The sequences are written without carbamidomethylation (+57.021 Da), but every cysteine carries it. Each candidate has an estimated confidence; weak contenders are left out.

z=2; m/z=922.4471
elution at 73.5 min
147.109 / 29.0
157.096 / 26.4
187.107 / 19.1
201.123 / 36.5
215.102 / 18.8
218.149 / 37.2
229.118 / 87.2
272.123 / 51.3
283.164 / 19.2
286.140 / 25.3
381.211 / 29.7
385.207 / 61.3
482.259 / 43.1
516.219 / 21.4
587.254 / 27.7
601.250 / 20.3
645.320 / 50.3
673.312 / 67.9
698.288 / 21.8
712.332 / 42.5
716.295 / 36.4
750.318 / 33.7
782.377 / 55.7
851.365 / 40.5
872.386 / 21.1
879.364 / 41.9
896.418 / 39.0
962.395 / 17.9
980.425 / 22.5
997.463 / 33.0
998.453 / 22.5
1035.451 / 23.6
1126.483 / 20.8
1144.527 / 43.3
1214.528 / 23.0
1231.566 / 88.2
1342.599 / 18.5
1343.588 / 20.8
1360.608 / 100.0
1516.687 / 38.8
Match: no peptide assigned

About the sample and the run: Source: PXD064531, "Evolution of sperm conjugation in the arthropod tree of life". Proteins were subjected to digestion with trypsin. Measurements were performed with Orbitrap Fusion Lumos as the instrument.